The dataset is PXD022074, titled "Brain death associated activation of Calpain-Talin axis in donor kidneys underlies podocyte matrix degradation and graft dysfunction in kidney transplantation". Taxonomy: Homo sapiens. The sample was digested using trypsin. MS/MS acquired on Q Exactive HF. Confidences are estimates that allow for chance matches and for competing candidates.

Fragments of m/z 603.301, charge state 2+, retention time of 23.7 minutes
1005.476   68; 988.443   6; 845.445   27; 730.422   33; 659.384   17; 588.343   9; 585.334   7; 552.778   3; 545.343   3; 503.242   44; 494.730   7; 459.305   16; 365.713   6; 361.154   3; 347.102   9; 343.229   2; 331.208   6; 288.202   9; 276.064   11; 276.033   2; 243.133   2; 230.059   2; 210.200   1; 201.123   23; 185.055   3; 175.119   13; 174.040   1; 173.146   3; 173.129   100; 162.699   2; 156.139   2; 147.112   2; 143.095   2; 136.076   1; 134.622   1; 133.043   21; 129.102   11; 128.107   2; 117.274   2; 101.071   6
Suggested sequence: TVC[Carbamidomethyl]DAAEKGVR
Estimated probability: 0.99
Mods: carbamidomethylation on C3
Calculated monoisotopic mass: 1204.5870 Da
Backbone bonds with an ion: 9 of 10
Source protein: Perilipin-3 (PLIN3, O60664)
Precursor neutral mass: 1204.587 Da
Annotation: 173.13 a2 | 1005.48 y9 | 503.24 y9++ | 730.42 y7 | 845.45 y8 | 201.12 b2 | 133.04 immonium C(cam) | 659.38 y6 | 459.31 y4 | 175.12 y1 | 276.06 int. C[Carbamidomethyl]D | 347.10 int. C[Carbamidomethyl]DA | 588.34 y5 | 494.73 y9-NH3++ | 988.44 y9-NH3 | 331.21 y3 | 365.71 y7++ | 552.78 y10++ | 361.15 b3